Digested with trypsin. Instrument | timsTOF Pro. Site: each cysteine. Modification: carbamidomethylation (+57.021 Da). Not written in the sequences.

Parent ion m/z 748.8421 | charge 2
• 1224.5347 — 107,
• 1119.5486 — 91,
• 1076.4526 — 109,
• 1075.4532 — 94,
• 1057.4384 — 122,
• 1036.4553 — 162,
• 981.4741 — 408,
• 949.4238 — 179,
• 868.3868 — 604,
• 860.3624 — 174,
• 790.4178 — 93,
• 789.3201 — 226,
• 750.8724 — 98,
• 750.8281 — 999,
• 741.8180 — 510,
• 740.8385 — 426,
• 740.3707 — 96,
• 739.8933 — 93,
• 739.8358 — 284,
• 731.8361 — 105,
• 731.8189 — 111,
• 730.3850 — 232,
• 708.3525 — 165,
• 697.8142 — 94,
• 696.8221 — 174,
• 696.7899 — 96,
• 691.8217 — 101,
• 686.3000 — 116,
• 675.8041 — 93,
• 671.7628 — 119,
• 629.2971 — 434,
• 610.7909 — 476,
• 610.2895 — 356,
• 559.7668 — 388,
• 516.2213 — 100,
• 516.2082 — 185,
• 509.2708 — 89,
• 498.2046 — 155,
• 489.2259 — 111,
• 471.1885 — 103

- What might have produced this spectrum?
  NYTHICAGASAFGK (very strong)

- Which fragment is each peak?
  - y_5, 509.2708
- y_8 +AGA, 708.3525
- y_9 +C, 868.3868
- y_10 +I, 981.4741
- y_11²⁺ +H, 559.7668
- y_12²⁺ +T, 610.2895
- y_13²⁺ +Y, 691.8217
- b_4, 516.2213
- b_5 +I, 629.2971
- b_6 +C, 789.3201
- b_7 +A, 860.3624
- b_10 +GAS, 1075.4532
- b_4-H2O, 498.2046
- b_10-H2O, 1057.4384
- p-H2O²⁺, 739.8358
- y_12²⁺ 13C, 610.7909
- b_10 13C, 1076.4526

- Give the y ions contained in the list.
  y5, y8, y9, y10, y11, y12 and y13.

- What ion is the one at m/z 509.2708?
  The signal at m/z 509.2708 corresponds to y_5, namely the last 5 residues (SAFGK), charge 1+.

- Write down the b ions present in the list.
  b4, b5, b6, b7 and b10.

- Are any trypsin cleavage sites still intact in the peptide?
  Missed sites: 0.